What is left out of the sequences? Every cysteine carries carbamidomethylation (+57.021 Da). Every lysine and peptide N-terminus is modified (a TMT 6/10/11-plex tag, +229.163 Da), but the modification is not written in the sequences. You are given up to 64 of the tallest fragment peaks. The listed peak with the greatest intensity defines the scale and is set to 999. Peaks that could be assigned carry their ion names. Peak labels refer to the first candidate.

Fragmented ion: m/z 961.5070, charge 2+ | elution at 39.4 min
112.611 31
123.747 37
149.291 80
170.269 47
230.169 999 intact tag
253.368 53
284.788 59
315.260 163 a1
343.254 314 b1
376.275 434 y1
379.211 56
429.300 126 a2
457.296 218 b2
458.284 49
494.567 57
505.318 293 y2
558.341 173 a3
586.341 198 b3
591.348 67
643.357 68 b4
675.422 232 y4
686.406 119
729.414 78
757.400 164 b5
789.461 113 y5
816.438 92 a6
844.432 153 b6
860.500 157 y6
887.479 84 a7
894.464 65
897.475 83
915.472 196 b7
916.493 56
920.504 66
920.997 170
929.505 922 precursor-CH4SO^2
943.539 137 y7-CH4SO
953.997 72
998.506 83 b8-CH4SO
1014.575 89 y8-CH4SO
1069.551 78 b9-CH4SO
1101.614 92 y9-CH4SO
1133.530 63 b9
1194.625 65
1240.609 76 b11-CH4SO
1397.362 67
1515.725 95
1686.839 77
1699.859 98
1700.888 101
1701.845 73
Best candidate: LNEGNSAM[+15.9949]ANGIEK [high, 99%]
Precursor mass error: +0.7 ppm
Intensity explained: 76%
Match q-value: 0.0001

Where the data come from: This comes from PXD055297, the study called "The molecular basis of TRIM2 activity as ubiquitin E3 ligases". The study's record names Homo sapiens and Mus musculus. The study identifies ubiquitination substrates of the E3 ligase TRIM2 with ubiquitin-specific proximity labelling and TMT proteomics in transfected HEK293-T cells, maps TMEM106B ubiquitination sites and interactors, and profiles the full proteome of wild type versus TRIM2/TRIM3 double knockout mouse stem cell-derived neurons. Conditions of this sample: method: TMT isobaric labelling, high pH reversed-phase fractionation, nanoLC-MS/MS DDA; fraction: fraction 11. Protease for the digest: trypsin. Fragmentation = HCD.